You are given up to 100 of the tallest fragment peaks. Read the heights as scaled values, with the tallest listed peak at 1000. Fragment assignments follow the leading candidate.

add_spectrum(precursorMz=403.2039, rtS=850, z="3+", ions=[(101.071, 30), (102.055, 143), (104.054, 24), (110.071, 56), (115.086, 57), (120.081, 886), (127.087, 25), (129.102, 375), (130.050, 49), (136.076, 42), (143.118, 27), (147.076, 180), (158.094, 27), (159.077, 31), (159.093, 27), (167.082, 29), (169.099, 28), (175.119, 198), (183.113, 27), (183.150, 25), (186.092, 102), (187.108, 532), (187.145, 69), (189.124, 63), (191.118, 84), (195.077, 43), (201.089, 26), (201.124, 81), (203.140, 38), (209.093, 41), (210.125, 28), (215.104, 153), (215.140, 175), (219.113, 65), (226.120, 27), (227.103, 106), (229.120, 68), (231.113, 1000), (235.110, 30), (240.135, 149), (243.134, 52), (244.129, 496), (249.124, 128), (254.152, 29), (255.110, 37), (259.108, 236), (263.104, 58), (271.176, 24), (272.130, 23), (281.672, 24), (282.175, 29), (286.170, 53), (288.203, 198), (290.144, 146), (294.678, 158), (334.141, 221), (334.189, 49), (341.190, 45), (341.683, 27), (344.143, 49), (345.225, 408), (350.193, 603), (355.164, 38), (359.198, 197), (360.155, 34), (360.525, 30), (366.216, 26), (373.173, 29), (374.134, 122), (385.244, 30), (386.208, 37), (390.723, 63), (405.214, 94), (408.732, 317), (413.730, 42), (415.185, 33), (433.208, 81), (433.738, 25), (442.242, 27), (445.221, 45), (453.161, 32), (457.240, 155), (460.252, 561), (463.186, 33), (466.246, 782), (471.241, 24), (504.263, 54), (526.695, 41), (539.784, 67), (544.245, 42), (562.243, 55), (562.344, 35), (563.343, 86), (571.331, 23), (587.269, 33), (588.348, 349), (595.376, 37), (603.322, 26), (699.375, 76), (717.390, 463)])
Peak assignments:
  175.12 y1 +R
  288.20 y2 +I
  345.23 y3 +G
  460.25 y4 +D
  588.35 y5 +K
  294.68 y5++
  717.39 y6 +E
  359.20 y6++
  408.73 y7++ +V
  466.25 y8++ +D
  539.78 y9++ +F
  158.09 y1-NH3
  271.18 y2-NH3
  442.24 y4-H2O
  699.38 y6-H2O
  350.19 y6-H2O++
  457.24 y8-H2O++
  259.11 b2-H2O
  374.13 b3-H2O
  102.06 a1
  249.12 a2
  187.11 DV-CO internal
  201.12 VE-CO internal
  215.10 DV internal
  229.12 VE internal
  235.11 FD-CO internal
  244.13 KD internal
  263.10 FD internal
  355.16 EKD-H2O internal
  373.17 EKD internal
  120.08 immonium F
Peptide candidates:
#1 EFDVEKDGIR [99%]
Monoisotopic mass: 1206.5881 Da
Mass error: +1.5 ppm
Share of listed intensity explained: 61%
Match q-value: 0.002

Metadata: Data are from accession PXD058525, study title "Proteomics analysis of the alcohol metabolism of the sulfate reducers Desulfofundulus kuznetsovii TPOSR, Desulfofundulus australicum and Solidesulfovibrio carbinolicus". The sample: organism: Desulfofundulus kuznetsovii; strain: TPOSR; material: cells; genotype: wild type; treatment: electron donor: lactate (control); dose: 20 mM; time: mid-exponential phase; setting: 55 °C. Proteolytic enzyme: trypsin. The fragmentation method was HCD, and the measurements were made on Orbitrap Exploris 480.